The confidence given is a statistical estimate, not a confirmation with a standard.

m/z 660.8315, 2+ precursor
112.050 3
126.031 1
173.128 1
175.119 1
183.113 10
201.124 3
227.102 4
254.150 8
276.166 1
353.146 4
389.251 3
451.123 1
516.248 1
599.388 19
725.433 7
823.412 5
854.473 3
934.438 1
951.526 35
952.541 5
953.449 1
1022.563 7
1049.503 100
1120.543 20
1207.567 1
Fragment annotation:
175.119	y1 +R
276.166	y2 +T
389.251	y3 +L
599.388	y5 +PI
823.412	y7 +GS[Phospho]
1049.503	y9 +PE
1120.543	y10 +A
1207.567	y11 +S
201.124	b2 +LS
725.433	y7-98
854.473	y8-98
934.438	y8-18
951.526	y9-98
516.248	y9-18(2+)
1022.563	y10-98
183.113	b2-18
254.150	b3-18
173.128	a2
227.102	PE internal
451.123	PEGS[Phospho] internal
Top hit: LSAPEGS[Phospho]PILTR, probability 99%
Mods: phosphorylation on S7; Molecular formula: C54H94N15O21P; Theoretical neutral mass: 1319.6486 Da; Precursor error: -0.1 ppm; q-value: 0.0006; Protein match: G-protein coupled receptors family 3 profile domain-containing protein (A0A913XEA7); Location: 848-859; Organism: Exaiptasia diaphana; Precursor neutral mass: 1319.648 Da

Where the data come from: Organism: Exaiptasia diaphana. Recorded for this sample: material: whole anemones; extract: TiO2 phosphopeptide enrichment after high pH fractionation. Proteins were cut into peptides with trypsin. Fragments with a clear isotope pattern were recalculated as singly charged ions.